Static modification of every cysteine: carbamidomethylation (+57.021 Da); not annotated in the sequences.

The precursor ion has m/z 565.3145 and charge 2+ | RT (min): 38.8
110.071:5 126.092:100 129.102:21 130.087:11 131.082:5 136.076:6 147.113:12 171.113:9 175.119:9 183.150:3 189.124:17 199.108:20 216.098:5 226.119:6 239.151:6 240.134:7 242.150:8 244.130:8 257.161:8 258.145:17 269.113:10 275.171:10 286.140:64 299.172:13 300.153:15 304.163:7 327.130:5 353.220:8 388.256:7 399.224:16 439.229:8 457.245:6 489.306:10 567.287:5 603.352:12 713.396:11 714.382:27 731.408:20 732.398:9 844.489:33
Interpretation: [+42.0106]-DKIQNTLQK
Probability correct: 0.99
PTMs: acetylation on the N-terminus
Formula: C48H84N14O17
Theoretical neutral mass: 1128.6139 Da
Error: +0.5 ppm
Matched intensity: 53%
Bonds covered: 7 of 8
From protein: Coagulation factor XI (F11, P03951)
Organism: Homo sapiens
What each peak is: b2 286.140, y7 844.489, y6-17 714.382, y1-18 129.102, y6 731.408, a2 258.145, b3 399.224, y1 147.113, y5 603.352, y1-17 130.087, y6-18 713.396, b2-17 269.113, y2 275.171, y4 489.306, y2-18 257.161, int IQ 242.150, y3 388.256, int IQNT 457.245, int NT 216.098

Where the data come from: Source organism: Homo sapiens. Cleavage enzyme: trypsin. Fragmentation method: HCD.